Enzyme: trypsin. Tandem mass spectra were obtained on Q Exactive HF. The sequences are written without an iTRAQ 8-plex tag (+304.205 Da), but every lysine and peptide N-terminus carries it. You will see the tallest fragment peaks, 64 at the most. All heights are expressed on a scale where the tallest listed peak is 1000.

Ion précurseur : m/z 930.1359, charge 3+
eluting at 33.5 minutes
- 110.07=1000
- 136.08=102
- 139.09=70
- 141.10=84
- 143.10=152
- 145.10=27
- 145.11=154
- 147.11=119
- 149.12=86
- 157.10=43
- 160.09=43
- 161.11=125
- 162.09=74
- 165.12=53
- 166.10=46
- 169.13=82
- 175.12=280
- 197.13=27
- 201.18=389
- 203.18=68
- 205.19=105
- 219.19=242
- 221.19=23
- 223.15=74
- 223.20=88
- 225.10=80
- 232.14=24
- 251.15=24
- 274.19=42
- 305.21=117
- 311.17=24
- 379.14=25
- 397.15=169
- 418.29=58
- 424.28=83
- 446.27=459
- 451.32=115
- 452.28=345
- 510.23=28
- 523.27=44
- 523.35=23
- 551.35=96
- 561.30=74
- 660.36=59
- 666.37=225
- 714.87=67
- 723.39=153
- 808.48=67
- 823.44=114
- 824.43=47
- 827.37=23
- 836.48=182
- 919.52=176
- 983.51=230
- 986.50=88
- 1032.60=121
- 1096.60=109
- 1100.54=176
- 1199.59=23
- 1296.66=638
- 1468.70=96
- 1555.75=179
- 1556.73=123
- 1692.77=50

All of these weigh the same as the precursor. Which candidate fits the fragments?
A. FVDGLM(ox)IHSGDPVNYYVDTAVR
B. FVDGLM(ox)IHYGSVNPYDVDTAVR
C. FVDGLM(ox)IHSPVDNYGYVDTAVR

Result: A, FVDGLM(ox)IHSGDPVNYYVDTAVR.

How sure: 0.99
Explained peaks: 110.07 -> Imm-H, 136.08 -> Imm-Y, 169.13 -> internal PV-CO, 175.12 -> y1, 197.13 -> internal PV, 223.15 -> internal IH-CO, 225.10 -> internal HS, 251.15 -> internal IH, 274.19 -> y2, 305.21 -> intact tag, 311.17 -> internal PVN, 397.15 -> internal HSGD, 424.28 -> a1, 446.27 -> y4, 452.28 -> b1, 523.35 -> a2, 551.35 -> b2, 561.30 -> y5, 660.36 -> y6, 666.37 -> b3, 723.39 -> b4, 823.44 -> y7, 836.48 -> b5, 919.52 -> b6-CH4SO, 983.51 -> b6, 986.50 -> y8, 1032.60 -> b7-CH4SO, 1096.60 -> b7, 1100.54 -> y9, 1199.59 -> y10, 1296.66 -> y11, 1468.70 -> y13, 1555.75 -> y14, 1692.77 -> y15